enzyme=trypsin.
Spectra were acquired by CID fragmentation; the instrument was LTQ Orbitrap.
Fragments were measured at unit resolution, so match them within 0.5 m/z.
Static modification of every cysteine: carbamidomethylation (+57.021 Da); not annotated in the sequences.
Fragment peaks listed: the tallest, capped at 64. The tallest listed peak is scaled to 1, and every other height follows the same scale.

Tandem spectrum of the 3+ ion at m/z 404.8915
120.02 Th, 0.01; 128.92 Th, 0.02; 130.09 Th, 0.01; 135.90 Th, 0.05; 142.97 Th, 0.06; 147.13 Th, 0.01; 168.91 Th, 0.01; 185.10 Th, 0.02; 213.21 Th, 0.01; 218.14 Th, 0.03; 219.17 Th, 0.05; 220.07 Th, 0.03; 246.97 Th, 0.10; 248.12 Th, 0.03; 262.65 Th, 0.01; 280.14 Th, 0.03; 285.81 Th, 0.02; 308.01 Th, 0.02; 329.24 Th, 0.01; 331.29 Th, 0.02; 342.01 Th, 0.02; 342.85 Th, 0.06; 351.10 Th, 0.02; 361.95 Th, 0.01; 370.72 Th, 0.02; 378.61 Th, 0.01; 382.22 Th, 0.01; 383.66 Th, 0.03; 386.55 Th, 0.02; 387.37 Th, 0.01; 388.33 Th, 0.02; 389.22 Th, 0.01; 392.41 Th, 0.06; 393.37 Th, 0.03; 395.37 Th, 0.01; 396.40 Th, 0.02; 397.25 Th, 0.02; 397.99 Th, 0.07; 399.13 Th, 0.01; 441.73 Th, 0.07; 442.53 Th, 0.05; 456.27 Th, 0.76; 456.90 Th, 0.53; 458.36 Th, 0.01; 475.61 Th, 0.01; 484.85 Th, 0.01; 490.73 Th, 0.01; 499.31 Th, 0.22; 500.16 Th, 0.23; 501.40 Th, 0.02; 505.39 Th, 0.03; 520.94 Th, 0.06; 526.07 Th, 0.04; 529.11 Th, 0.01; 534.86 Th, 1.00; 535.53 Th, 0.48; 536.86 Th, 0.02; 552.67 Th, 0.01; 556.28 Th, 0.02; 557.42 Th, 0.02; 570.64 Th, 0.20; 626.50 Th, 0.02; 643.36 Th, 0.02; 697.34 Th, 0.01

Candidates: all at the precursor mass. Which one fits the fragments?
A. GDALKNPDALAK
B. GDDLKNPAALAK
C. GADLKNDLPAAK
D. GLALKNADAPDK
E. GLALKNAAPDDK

Option B. Matching b and y ions: 7 for A, 11 for B, 7 for C, 2 for D and 2 for E.

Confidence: 0.99
Annotated peaks: y2 = 218.14, y3 = 331.29, y6 = 570.64, y6^2 = 285.81, y7^2 = 342.85, y10^2 = 520.94, b7^2 = 370.72, b9^2 = 441.73, y5-17 = 456.27